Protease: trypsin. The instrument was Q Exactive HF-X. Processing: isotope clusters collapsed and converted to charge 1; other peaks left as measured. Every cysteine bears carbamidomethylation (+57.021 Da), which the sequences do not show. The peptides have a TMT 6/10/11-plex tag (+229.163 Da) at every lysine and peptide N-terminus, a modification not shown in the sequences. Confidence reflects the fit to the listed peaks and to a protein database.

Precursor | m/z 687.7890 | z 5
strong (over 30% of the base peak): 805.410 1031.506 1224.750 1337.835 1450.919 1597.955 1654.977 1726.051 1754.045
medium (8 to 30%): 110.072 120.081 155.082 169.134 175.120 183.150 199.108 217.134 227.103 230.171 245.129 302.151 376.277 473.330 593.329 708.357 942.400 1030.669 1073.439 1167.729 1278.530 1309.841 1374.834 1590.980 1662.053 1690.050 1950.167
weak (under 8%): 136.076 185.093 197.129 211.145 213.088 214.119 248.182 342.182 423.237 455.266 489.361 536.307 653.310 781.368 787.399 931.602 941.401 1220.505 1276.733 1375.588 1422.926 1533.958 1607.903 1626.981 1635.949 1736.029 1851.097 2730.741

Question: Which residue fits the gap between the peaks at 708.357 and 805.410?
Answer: Gap 97.053: proline (P), residue mass 97.053.

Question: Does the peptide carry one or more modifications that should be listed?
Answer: Affirmative: oxidation on M11.

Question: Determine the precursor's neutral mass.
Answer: The expression (m/z − 1.00728) × 5 evaluates to 3433.909 Da.

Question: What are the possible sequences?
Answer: SSKAVVHGILM(ox)GVPVPFPIPEPDGCK (high, 99%)

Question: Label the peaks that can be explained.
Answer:
110.072,imm. H
120.081,imm. F
169.134,int. VP-CO
183.150,int. PI-CO
185.093,int. PD-CO
197.129,int. VP
199.108,int. PE-CO
211.145,int. PI
213.088,int. PD
217.134,int. PF-CO
227.103,int. PE
230.171,whole tag
245.129,int. PF
342.182,int. PFP
376.277,y1
455.266,int. PFPI
536.307,y2
593.329,y3
708.357,y4
787.399,y5-H2O
805.410,y5
931.602,b5
1030.669,b6
1031.506,y7
1167.729,b7
1224.750,b8
1309.841,a9
1337.835,b9
1422.926,a10
1450.919,b10
1533.958,b11-CH4SO
1590.980,b12-CH4SO
1597.955,b11
1626.981,a12
1654.977,b12
1690.050,b13-CH4SO
1726.051,a13
1736.029,b13-H2O
1754.045,b13
1851.097,b14
1950.167,b15

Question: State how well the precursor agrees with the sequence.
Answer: +0.3 ppm, based on a calculated m/z of 687.7888.

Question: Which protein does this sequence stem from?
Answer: NPC intracellular cholesterol transporter 2 (NPC2, P61916), residues 69 to 94.

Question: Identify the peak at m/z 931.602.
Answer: mz=931.602; ion=b5; description=the first 5 residues (SSKAV), charge 1+

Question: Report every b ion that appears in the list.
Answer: b5, b6, b7, b8, b9, b10, b11, b12, b13, b14 and b15.